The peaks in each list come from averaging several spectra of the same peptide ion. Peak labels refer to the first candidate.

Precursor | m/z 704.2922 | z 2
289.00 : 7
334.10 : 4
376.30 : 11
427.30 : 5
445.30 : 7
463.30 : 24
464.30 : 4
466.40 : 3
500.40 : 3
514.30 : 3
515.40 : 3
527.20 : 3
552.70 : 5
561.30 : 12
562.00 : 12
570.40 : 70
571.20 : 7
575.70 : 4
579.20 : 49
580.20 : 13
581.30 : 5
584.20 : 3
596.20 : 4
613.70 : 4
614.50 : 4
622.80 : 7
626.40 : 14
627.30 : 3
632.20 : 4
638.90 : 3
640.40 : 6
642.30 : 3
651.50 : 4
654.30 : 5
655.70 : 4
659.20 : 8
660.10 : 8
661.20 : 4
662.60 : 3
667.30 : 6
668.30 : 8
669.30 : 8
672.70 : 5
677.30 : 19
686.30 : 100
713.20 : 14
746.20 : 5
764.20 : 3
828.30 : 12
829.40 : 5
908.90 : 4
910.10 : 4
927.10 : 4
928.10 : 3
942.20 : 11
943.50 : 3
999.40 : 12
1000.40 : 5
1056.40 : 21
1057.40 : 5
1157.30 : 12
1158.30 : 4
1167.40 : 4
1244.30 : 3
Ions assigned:
289.00	y3 +GGR
376.30	y4 +S
463.30	y5 +S
626.40	y6 +Y
713.20	y7 +S
828.30	y8 +D
942.20	y9 +N
999.40	y10 +G
1056.40	y11 +G
1157.30	y12 +T
579.20	y12(2+)
622.80	y13(2+) +S
570.40	y12-H2O(2+)
334.10	b3-H2O
562.00	b6-H2O
677.30	b7-H2O
764.20	b8-H2O
464.30	y5 13C
627.30	y6 13C
829.40	y8 13C
1000.40	y10 13C
1057.40	y11 13C
Putative IDs:
  YSTGGNDSYSSGGR, probability 0.99
Modifications: none | Elemental formula: C56H82N18O25 | Theoretical neutral mass: 1406.5699 Da | From protein: Uncharacterized protein C23H3.15c (SPAC23H3.15c, P78890) | Residues: 116-129

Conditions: Sample organism: Schizosaccharomyces pombe. Ions fragmented via CID. Expect fragment mass errors of up to 0.5 m/z.